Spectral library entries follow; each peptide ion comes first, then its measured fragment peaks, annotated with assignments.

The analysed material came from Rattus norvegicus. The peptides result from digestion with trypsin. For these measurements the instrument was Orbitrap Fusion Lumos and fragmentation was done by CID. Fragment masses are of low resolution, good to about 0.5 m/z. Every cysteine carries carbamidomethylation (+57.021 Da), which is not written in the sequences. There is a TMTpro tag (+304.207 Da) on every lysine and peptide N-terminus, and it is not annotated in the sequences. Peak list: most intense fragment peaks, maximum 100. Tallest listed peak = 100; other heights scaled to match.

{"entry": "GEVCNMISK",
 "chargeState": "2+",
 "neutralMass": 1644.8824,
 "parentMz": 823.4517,
 "mass_to_charge": [362.25, 451.37, 474.35, 491.30, 496.32, 508.34, 522.50, 538.41, 539.30, 562.34, 590.42, 621.37, 651.47, 671.45, 696.40, 706.46, 708.44, 710.62, 723.48, 724.42, 750.41, 751.45, 752.55, 759.31, 762.60, 765.99, 767.12, 769.34, 770.15, 771.22, 778.13, 779.24, 781.56, 782.57, 783.72, 786.56, 787.66, 788.46, 790.64, 791.60, 792.64, 793.56, 795.56, 796.64, 797.60, 798.61, 800.59, 802.47, 805.58, 806.75, 807.74, 808.58, 810.30, 811.49, 812.53, 813.52, 814.72, 815.60, 864.50, 865.43, 871.44, 896.51, 897.53, 938.63, 950.53, 967.50, 983.56, 995.47, 996.59, 1046.14, 1056.56, 1057.57, 1080.59, 1108.52, 1109.60, 1154.83, 1155.71, 1156.75, 1177.58, 1195.60, 1196.62, 1284.67, 1309.60, 1341.69, 1413.71, 1414.73, 1416.73, 1417.78, 1467.76, 1468.78, 1473.74, 1484.84, 1485.82, 1486.77, 1487.79, 1488.80, 1489.80, 1490.76, 1491.78, 1492.85],
 "i": [3, 18, 3, 15, 3, 3, 3, 31, 3, 3, 12, 7, 12, 5, 3, 3, 8, 3, 100, 5, 7, 3, 3, 4, 3, 3, 3, 4, 9, 3, 3, 3, 3, 9, 4, 4, 4, 5, 5, 17, 9, 5, 5, 3, 4, 3, 5, 7, 29, 10, 6, 4, 3, 4, 3, 7, 36, 4, 11, 4, 3, 7, 4, 3, 3, 4, 4, 19, 6, 3, 15, 5, 3, 30, 8, 3, 11, 8, 3, 11, 6, 3, 3, 5, 3, 4, 7, 3, 3, 3, 3, 16, 39, 21, 17, 22, 25, 18, 17, 4],
 "label": ["b1", "y1", "", "b2", "", "", "", "y2", "y2 isotope", "a3", "b3", "", "y3", "", "", "", "", "", "", "", "b4", "b4 isotope", "", "", "", "", "", "", "", "", "", "", "", "y4", "y4 isotope", "", "", "", "", "", "", "", "", "", "", "", "", "", "", "", "", "", "", "", "", "", "precursor-H2O++", "", "b5", "b5 isotope", "", "y5", "y5 isotope", "", "", "a6", "", "b6", "b6 isotope", "", "y6", "y6 isotope", "a7", "b7", "b7 isotope", "", "y7", "y7 isotope", "b8-H2O", "b8", "b8 isotope", "y8", "", "", "", "", "", "", "", "", "", "", "", "", "", "", "", "", "", ""]}
Estimated probability: 99%